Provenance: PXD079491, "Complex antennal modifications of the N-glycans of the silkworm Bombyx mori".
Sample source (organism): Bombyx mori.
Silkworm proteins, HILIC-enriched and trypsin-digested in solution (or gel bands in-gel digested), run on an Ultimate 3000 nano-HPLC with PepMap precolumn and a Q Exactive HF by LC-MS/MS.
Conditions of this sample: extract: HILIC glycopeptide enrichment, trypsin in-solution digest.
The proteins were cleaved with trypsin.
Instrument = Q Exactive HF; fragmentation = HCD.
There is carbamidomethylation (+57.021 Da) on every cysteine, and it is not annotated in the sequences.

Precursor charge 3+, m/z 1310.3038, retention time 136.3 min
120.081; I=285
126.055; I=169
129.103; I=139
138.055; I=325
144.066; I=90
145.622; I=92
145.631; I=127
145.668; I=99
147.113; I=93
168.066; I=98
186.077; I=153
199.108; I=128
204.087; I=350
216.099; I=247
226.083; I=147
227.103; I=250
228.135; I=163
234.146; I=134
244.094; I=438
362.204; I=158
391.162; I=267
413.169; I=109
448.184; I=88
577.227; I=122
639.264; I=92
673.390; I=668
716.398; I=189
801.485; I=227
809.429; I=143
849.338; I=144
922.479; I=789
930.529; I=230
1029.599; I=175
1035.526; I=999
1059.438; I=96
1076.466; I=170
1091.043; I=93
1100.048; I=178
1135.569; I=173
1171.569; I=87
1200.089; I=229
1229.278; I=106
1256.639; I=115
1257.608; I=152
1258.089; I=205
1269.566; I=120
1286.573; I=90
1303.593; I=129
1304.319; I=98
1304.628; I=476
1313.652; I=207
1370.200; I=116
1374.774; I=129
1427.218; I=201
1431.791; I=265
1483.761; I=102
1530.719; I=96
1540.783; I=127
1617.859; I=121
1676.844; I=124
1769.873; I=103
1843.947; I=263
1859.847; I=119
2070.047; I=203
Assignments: 120.081 -> immonium F, 129.103 -> y1-18, 147.113 -> y1, 199.108 -> int PT, 216.099 -> a2, 226.083 -> b2-18, 227.103 -> int EP, 228.135 -> int NL, 234.146 -> y2, 244.094 -> b2, 362.204 -> y3, 391.162 -> b3, 413.169 -> int EPEG, 448.184 -> b4, 577.227 -> b5, 639.264 -> int PEPEGE, 673.390 -> y6, 716.398 -> y13^2+, 801.485 -> y7, 809.429 -> y15^2+, 849.338 -> b8, 922.479 -> y17^2+, 930.529 -> y8, 1029.599 -> y9, 1035.526 -> y19^2+, 1059.438 -> b10-17, 1076.466 -> b10, 1091.043 -> y20-18^2+, 1100.048 -> y20^2+, 1135.569 -> y21^2+, 1200.089 -> y22^2+, 1229.278 -> y34^3+, 1256.639 -> y23^2+, 1286.573 -> b12-17, 1303.593 -> b12, 1304.628 -> p-17^3+, 1313.652 -> y24^2+, 1370.200 -> y25^2+, 1374.774 -> y12, 1427.218 -> y26^2+, 1431.791 -> y13, 1483.761 -> y27^2+, 1530.719 -> b14, 1540.783 -> y28^2+, 1617.859 -> y15, 1676.844 -> y31^2+, 1769.873 -> y33^2+, 1843.947 -> y17, 1859.847 -> b17, 2070.047 -> y19
Hits:
#1 NEFGESNANLNLNIEAEPEPEGEGPTFVEKPTIQSK (prob. 0.50)
#2 NEFGESNANINLNIEAEPEPEGEGPTFVEKPTIQSK (prob. 0.50)
Leucine and isoleucine cannot be told apart here.